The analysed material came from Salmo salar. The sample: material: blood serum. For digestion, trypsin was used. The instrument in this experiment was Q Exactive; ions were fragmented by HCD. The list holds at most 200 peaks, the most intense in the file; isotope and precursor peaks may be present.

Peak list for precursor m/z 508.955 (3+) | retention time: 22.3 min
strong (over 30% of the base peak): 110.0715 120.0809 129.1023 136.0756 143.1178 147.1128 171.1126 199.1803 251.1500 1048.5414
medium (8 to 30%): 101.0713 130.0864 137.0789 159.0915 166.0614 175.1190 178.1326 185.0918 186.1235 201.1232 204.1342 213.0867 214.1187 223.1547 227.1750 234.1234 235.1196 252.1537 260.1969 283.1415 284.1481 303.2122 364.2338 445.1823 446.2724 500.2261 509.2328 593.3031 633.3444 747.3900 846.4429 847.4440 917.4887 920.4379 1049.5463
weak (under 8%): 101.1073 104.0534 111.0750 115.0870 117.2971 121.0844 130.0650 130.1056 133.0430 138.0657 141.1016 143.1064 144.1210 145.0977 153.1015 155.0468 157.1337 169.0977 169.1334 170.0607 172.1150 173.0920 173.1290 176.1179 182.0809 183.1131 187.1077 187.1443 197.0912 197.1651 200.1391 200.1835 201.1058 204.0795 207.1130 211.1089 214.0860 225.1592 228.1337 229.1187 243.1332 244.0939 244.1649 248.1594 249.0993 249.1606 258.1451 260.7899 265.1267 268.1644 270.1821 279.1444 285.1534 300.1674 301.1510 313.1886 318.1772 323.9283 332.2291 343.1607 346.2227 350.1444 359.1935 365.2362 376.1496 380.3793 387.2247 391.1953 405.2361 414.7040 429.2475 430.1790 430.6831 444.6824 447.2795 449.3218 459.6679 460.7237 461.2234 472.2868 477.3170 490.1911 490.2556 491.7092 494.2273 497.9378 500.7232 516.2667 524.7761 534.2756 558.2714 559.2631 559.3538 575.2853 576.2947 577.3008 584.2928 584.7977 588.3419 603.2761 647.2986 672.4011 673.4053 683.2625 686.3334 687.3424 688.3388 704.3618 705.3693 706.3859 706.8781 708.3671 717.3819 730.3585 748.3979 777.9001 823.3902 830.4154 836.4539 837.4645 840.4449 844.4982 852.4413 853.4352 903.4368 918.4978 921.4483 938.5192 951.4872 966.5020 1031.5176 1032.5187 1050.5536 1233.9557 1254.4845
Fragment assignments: 147.1128 is y1 +K, 332.2291 is y3 +GK, 446.2724 is y4 +N, 559.3538 is y5 +I, 836.4539 is y7 +YN, 951.4872 is y8 +D, 1048.5414 is y9 +P, 524.7761 is y9^2+, 593.3031 is y10^2+ +H, 706.3859 is y12^2+ +IL, 227.1750 is b2 +II, 477.3170 is b4 +LH, 966.5020 is b8, 129.1023 is y1-18, 130.0864 is y1-17, 429.2475 is y4-17, 1031.5176 is y9-17, 584.2928 is y10-18^2+, 199.1803 is a2, 449.3218 is a4, 285.1534 is int. ING, 300.1674 is int. NGK, 350.1444 is int. HPD, 364.2338 is int. ILH, 376.1496 is int. PDY, 391.1953 is int. YNI, 490.1911 is int. PDYN, 603.2761 is int. PDYNI, 101.1073 is imm. K, 110.0715 is imm. H, 136.0756 is imm. Y, 111.0750 is imm. H isotope, 130.1056 is y1-18 isotope, 137.0789 is imm. Y isotope, 200.1835 is a2 isotope, 365.2362 is int. ILH isotope, 447.2795 is y4 isotope, 584.7977 is y10-18^2+ isotope, 837.4645 is y7 isotope, 1032.5187 is y9-17 isotope, 1049.5463 is y9 isotope, 1050.5536 is y9 2nd isotope
Possible identities:
  IILHPDYNINGKK (prob. 0.98)
PTMs: none | Chemical formula: C70H113N19O19 | Explained intensity: 37% | Backbone bonds with an ion: 10 of 12 | Species: Salmo salar | Observed mass: 1523.843 Da | Order not shown by the fragments: Y7-N8, G11-K12